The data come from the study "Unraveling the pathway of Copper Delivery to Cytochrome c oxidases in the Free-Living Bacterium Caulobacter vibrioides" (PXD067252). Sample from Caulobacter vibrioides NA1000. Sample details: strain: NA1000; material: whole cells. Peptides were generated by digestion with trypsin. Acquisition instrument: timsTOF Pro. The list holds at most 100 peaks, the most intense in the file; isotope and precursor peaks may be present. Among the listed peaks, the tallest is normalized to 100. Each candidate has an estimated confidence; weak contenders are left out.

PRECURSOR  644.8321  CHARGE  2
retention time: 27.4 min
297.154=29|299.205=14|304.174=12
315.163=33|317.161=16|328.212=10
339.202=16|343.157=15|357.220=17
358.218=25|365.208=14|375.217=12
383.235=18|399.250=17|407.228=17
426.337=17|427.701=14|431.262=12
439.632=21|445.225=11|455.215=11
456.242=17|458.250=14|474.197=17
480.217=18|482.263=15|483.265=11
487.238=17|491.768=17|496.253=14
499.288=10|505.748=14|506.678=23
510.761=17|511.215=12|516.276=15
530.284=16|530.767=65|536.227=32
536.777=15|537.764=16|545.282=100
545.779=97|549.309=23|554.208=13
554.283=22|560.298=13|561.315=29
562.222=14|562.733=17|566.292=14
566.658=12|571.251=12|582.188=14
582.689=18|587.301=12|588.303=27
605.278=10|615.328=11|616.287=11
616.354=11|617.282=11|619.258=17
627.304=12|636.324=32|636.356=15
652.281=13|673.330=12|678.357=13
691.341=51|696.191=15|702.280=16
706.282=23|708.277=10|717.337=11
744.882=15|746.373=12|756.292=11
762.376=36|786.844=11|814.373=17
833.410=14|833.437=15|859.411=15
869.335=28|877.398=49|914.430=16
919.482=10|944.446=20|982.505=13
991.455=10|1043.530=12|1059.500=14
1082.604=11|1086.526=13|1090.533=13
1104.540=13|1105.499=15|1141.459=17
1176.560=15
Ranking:
* LAAAQ[Deamidated]AAMANKVE: moderate, 75%
Observed mass: 1287.650 Da
Peak identities:
- 375.22: y3
- 560.30: y5
- 691.34: y6
- 762.38: y7
- 833.41: y8
- 1104.54: y11
- 456.24: b5
- 914.43: b10
- 673.33: y6-H2O
- 944.45: y9-H2O
- 1086.53: y11-H2O